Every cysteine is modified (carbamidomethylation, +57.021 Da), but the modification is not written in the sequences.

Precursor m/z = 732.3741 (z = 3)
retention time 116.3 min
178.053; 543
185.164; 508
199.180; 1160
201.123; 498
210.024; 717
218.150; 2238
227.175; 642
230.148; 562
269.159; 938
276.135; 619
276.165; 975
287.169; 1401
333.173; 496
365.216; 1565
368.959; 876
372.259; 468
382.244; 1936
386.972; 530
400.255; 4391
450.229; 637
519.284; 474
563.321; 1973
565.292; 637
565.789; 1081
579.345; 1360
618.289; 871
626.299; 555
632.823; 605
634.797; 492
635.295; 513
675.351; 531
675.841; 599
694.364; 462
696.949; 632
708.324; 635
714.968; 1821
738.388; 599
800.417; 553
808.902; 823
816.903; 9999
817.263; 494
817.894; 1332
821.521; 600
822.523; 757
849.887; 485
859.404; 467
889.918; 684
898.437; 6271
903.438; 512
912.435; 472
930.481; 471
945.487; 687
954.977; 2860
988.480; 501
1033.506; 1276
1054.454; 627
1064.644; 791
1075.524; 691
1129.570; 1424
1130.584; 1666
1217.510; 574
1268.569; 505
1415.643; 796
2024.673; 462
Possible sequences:
#1 GTKIYPGENVGRGGDDTLFAK 0.90
Modifications: none | Calculated monoisotopic mass: 2194.1018 Da | Precursor mass error: -0.6 ppm | Intensity explained: 54% | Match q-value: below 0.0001 | Precursor neutral mass: 2194.100 Da | Order not fixed by the main ion series: G1-K3, P6-E8, N9-D15, A20-K21
Fragment assignments:
178.053; 543 [?]
185.164; 508 [?]
199.180; 1160 [?]
201.123; 498 [y2-NH3]
210.024; 717 [?]
218.150; 2238 [y2]
227.175; 642 [?]
230.148; 562 [?]
269.159; 938 [b3-H2O]
276.135; 619 [?]
276.165; 975 [?]
287.169; 1401 [b3]
333.173; 496 [?]
365.216; 1565 [y3]
368.959; 876 [?]
372.259; 468 [a4]
382.244; 1936 [b4-H2O]
386.972; 530 [?]
400.255; 4391 [b4]
450.229; 637 [?]
519.284; 474 [?]
563.321; 1973 [b5]
565.292; 637 [?]
565.789; 1081 [?]
579.345; 1360 [y5]
618.289; 871 [?]
626.299; 555 [?]
632.823; 605 [?]
634.797; 492 [?]
635.295; 513 [?]
675.351; 531 [y13²⁺]
675.841; 599 [?]
694.364; 462 [y6]
696.949; 632 [?]
708.324; 635 [?]
714.968; 1821 [?]
738.388; 599 [?]
800.417; 553 [?]
808.902; 823 [b16²⁺]
816.903; 9999 [y16²⁺]
817.263; 494 [?]
817.894; 1332 [?]
821.521; 600 [?]
822.523; 757 [?]
849.887; 485 [?]
859.404; 467 [b17²⁺]
889.918; 684 [y17-NH3²⁺]
898.437; 6271 [y17²⁺]
903.438; 512 [?]
912.435; 472 [?]
930.481; 471 [?]
945.487; 687 [?]
954.977; 2860 [y18²⁺]
988.480; 501 [?]
1033.506; 1276 [?]
1054.454; 627 [?]
1064.644; 791 [?]
1075.524; 691 [?]
1129.570; 1424 [?]
1130.584; 1666 [?]
1217.510; 574 [?]
1268.569; 505 [?]
1415.643; 796 [?]
2024.673; 462 [?]

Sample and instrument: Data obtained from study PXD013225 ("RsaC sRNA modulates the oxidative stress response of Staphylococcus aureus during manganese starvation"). Species: Staphylococcus aureus. Cytoplasmic protein extracts from cells grown 6 h, trypsin digestion, label-free spectral count nanoLC-MS/MS (TripleTOF 5600 or Q Exactive), in triplicate. Sample conditions: material: cytoplasmic proteins; method: label-free nanoLC-MS/MS. The peptides come from proteins digested with trypsin.